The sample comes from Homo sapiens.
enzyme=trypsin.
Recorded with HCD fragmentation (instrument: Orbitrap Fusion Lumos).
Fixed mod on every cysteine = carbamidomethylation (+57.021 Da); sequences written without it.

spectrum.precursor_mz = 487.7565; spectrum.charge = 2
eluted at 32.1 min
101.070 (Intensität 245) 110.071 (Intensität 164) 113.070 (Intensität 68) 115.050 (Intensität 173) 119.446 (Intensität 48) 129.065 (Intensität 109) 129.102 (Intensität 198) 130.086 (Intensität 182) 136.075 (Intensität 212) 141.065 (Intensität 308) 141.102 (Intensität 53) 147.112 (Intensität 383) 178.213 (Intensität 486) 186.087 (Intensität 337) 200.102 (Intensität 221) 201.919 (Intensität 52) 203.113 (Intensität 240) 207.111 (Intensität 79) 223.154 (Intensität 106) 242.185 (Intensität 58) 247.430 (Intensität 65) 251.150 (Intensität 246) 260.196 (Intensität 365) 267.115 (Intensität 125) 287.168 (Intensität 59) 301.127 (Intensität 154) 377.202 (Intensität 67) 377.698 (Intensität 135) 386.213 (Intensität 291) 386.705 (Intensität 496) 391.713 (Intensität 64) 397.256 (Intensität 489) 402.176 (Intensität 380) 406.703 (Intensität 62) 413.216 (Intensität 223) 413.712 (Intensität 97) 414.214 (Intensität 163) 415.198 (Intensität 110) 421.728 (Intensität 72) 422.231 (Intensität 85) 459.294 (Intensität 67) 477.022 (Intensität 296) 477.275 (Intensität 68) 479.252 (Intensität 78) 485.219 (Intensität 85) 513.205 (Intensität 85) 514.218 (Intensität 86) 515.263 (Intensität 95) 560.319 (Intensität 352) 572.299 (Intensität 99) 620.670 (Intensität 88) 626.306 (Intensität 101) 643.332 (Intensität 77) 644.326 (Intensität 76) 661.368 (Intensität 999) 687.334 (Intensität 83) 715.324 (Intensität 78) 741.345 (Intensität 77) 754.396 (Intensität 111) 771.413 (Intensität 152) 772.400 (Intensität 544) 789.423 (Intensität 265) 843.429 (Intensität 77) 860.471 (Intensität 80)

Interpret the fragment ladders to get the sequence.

Precursor record: m/z 487.7565 | charge 2+ | neutral mass 973.498 Da.

y series, read from the C-terminus, beginning at water plus a proton (19.018):
y1 147.112: +128.094 = K
y2 260.196: +113.084 = L/I
y3 397.256: +137.060 = H
y4 560.319: +163.063 = Y
y5 661.368: +101.049 = T
y6 789.423: +128.055 = Q
y7 860.471: +71.048 = A
Beyond the last y ion, up to the whole peptide (MH+): 114.03 = a mass that would fit N, or G + G

b ladder (N-terminus first), start = proton (1.007):
b ion 115.050: +114.043 = a mass that would fit N, or G + G
b ion 186.087: +71.037 = A
b ion 415.198: +229.111 = a gap that fits Q + T (order open)
b ion 715.324: +300.126 = a gap that fits H + Y, or N + W (order open)
Step from the final b ion to the whole peptide (MH+ - H2O): 241.17 = a gap that fits K + L/I (order open)

The steps fix [114.043]AQTYHLK, where a mass stands for residues that they leave open. Read L as L or I.

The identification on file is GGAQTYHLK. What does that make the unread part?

114.043 = GG (calculated 114.043)
Calculated mass 973.498 Da; observed 973.498 Da.

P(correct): 99%
Assignments:
ion	m/z
immonium Q	101.07
immonium H	110.07
b(2)	115.05
int. GA	129.07
y(1)-H2O	129.10
y(1)-NH3	130.09
immonium Y	136.08
y(1)	147.11
b(3)	186.09
int. AQ	200.10
int. HL-CO	223.15
y(2)-H2O	242.19
int. HL	251.15
y(2)	260.20
int. YH	301.13
y(6)-H2O++	386.21
y(6)-NH3++	386.71
y(3)	397.26
int. TYH	402.18
int. YHL	414.21
b(5)	415.20
y(7)-H2O++	421.73
prec-NH3++	479.25
int. TYHL	515.26
y(4)	560.32
y(5)	661.37
b(7)	715.32
y(6)-H2O	771.41
y(6)-NH3	772.40
y(6)	789.42
y(7)-NH3	843.43
y(7)	860.47